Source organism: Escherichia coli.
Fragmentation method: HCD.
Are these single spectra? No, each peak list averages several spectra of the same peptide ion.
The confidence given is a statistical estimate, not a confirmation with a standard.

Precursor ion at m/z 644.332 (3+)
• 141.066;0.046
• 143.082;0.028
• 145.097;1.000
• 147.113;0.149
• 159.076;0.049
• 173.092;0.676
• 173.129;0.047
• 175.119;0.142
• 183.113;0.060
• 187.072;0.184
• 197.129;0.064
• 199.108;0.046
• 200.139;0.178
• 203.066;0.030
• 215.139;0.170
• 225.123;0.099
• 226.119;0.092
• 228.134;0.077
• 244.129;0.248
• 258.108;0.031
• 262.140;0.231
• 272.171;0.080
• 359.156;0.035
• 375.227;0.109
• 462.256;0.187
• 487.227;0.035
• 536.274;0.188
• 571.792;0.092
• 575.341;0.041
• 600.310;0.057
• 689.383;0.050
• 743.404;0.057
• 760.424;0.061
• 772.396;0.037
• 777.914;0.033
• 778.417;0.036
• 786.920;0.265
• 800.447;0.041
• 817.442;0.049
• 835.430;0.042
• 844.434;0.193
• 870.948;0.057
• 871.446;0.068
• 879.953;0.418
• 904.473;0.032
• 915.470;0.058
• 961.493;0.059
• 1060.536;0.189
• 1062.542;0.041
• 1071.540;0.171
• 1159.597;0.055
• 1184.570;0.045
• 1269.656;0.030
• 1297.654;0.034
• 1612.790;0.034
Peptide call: TAADSGRLPTGSGANISIDK [0.99]
Modified residues: none | Molecular formula: C79H135N25O31 | Calculated mass: 1929.9756 Da | Share of listed intensity explained: 78% | Backbone bonds with an ion: 17 of 19 | Protein: 4-diphosphocytidyl-2-C-methyl-D-erythritol kinase (ispE, P62615) | Residues: 77-96 | Species: Escherichia coli | Residues whose order the peaks leave open: G6-L8
Fragment ions: y1 147.113, y2 262.140, y3 375.227, y4 462.256, y5 575.341, y6 689.383, y7 760.424, y8 817.442, y9 904.473, y10 961.493, y11 1062.542, y12 1159.597, y15 2+ 743.404, y16 2+ 786.920, y17 2+ 844.434, y18 2+ 879.953, y19 2+ 915.470, b2 173.092, b3 244.129, b4 359.156, b8 772.396, b18 2+ 835.430, y12-NH3 2+ 571.792, y16-H2O 2+ 777.914, y18-H2O 2+ 870.948, y18-NH3 2+ 871.446, b3-H2O 226.119, a2 145.097, int TG-H2O 141.066, int AA 143.082, int TG 159.076, int AD 187.072, int PT 199.108, int NI-CO 200.139, int DS 203.066, int NI 228.134, int AAD 258.108, y16-H2O 2+ isotope 778.417